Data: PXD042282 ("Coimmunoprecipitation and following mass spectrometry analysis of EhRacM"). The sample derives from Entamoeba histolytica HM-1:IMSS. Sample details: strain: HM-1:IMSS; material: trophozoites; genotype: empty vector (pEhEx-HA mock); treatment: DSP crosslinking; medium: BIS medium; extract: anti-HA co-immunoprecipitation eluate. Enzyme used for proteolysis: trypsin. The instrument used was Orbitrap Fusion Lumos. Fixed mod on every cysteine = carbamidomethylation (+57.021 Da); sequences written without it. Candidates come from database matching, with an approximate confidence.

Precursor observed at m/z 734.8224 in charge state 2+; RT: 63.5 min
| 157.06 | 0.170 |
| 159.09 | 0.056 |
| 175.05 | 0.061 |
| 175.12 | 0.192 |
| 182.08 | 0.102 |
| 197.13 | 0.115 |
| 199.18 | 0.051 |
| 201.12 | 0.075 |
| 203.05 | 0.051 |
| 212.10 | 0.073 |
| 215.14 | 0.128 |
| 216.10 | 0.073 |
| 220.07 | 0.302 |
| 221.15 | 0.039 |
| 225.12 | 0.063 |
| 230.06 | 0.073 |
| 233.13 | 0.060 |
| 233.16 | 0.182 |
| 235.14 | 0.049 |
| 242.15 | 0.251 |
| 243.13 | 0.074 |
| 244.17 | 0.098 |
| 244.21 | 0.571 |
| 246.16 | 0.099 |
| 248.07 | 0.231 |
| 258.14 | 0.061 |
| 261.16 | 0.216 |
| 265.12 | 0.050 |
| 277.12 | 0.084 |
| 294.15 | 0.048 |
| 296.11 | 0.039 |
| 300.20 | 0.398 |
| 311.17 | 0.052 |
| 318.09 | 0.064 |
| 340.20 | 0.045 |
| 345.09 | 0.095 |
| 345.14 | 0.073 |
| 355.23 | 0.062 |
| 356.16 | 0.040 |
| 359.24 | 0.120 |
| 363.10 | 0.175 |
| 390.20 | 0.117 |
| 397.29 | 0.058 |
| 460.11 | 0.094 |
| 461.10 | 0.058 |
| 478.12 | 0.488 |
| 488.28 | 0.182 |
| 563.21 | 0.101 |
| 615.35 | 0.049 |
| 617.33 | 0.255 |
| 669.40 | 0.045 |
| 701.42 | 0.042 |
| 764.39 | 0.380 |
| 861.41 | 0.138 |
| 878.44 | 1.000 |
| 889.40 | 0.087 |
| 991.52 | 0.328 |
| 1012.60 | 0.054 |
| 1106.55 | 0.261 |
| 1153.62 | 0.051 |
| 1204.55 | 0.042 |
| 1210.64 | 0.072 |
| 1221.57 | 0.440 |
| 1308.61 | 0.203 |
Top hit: CSDDINFEELAR (0.99)
Chemical formula: C60H93N17O24S | Calculated mass: 1467.6300 Da | Share of listed intensity explained: 59% | Bond coverage: 11 of 11 | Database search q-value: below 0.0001 | Residues whose order the peaks leave open: none
Ion assignments: 175.12 [y1]; 215.14 [internal EL-CO]; 220.07 [a2]; 225.12 [internal EL-H2O]; 230.06 [b2-H2O]; 243.13 [internal EL]; 246.16 [y2]; 248.07 [b2]; 277.12 [internal FE]; 318.09 [internal SDD]; 345.09 [b3-H2O]; 359.24 [y3]; 363.10 [b3]; 460.11 [b4-H2O]; 478.12 [b4]; 488.28 [y4]; 617.33 [y5]; 764.39 [y6]; 861.41 [y7-NH3]; 878.44 [y7]; 991.52 [y8]; 1106.55 [y9]; 1204.55 [y10-NH3]; 1221.57 [y10]; 1308.61 [y11]